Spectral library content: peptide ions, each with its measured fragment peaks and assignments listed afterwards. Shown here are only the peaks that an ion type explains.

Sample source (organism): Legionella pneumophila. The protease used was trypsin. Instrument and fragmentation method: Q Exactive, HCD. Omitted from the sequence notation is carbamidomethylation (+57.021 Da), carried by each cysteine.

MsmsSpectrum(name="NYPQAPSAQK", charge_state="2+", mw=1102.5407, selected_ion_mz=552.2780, m_z=[101.071, 129.102, 130.086, 136.076, 147.113, 198.124, 226.118, 250.118, 258.144, 275.171, 278.113, 297.155, 346.208, 356.193, 375.166, 384.187, 405.211, 413.724, 481.241, 512.282, 530.293, 583.320, 601.330, 711.379, 712.362, 729.388, 808.432, 826.441], i=[2, 6, 2, 36, 6, 6, 21, 100, 3, 2, 10, 12, 3, 2, 3, 5, 7, 40, 2, 2, 42, 3, 37, 3, 9, 11, 3, 81], assignment=["imm(Q)", "y1-H2O", "y1-NH3", "imm(Y)", "y1", "internal-PQ-CO", "internal-PQ", "a2", "y2-NH3", "y2", "b2", "internal-PQA", "y3", "y7-H2O++", "b3", "internal-QAPS", "y8-NH3++", "y8++", "internal-PQAPS", "y5-H2O", "y5", "y6-H2O", "y6", "y7-H2O", "y7-NH3", "y7", "y8-H2O", "y8"])
Assignment confidence: 0.99

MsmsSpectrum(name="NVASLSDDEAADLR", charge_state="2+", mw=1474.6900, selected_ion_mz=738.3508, m_z=[159.076, 173.128, 175.119, 186.124, 201.123, 214.119, 240.134, 258.145, 267.145, 268.129, 271.176, 285.155, 288.203, 300.155, 354.177, 355.161, 372.188, 403.230, 467.262, 474.267, 545.304, 674.347, 789.374, 904.401, 973.424, 991.433, 1104.517, 1173.536, 1191.549, 1244.575, 1262.586], i=[5, 5, 11, 100, 7, 75, 4, 3, 2, 6, 3, 25, 54, 3, 17, 3, 10, 5, 5, 4, 11, 12, 15, 18, 3, 64, 19, 3, 43, 5, 56], assignment=["internal-AS", "internal-SL-CO", "y1", "a2", "internal-SL", "b2", "internal-VAS-H2O", "internal-VAS", "b3-H2O", "b3-NH3", "y2-NH3", "b3", "y2", "internal-ADL", "b4-H2O", "b4-NH3", "b4", "y3", "b5-H2O", "y4", "y5", "y6", "y7", "y8", "y9-H2O", "y9", "y10", "y11-H2O", "y11", "y12-H2O", "y12"])
Assignment confidence: 0.99

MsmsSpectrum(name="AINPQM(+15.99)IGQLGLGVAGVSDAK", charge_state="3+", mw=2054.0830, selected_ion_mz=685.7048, m_z=[101.072, 129.103, 143.118, 147.113, 157.097, 157.134, 171.113, 185.129, 186.088, 187.108, 200.140, 201.124, 218.150, 226.119, 228.135, 242.150, 244.129, 285.156, 299.172, 333.177, 356.193, 373.155, 402.198, 420.209, 486.239, 487.198, 506.269, 519.278, 524.283, 543.260, 576.300, 629.326, 647.337, 654.293, 671.320, 720.405, 746.406, 784.403, 803.427, 824.397, 841.425, 916.512, 952.460, 969.484, 973.533, 1082.568, 1086.615, 1122.561, 1139.590, 1309.698], i=[9, 20, 16, 8, 10, 39, 14, 27, 10, 11, 3, 4, 27, 8, 18, 5, 16, 4, 35, 13, 3, 15, 5, 29, 12, 5, 4, 10, 6, 3, 72, 5, 88, 4, 29, 5, 21, 24, 100, 4, 15, 20, 4, 25, 42, 5, 8, 4, 20, 4], assignment=["imm(Q)", "y1-H2O", "internal-IG-CO", "y1", "internal-GV", "a2", "internal-IG", "b2", "internal-GQ", "internal-VS", "y2-H2O", "y2-NH3", "y2", "internal-PQ", "internal-IN", "internal-QL", "internal-GVS", "internal-GVAG", "b3", "y3", "internal-GQLG", "internal-PQM(+15.99)", "y4-H2O", "y4", "internal-PQM(+15.99)I", "internal-NPQM(+15.99)", "b5-H2O", "y5", "b5", "internal-PQM(+15.99)IG", "y6", "y7-H2O", "y7", "b6-NH3", "b6", "b7-CH4SO", "y8", "b7", "y9", "b8-NH3", "b8", "y10", "b9-NH3", "b9", "y11", "b10", "y12", "b11-NH3", "b11", "b13"])
Assignment confidence: 0.99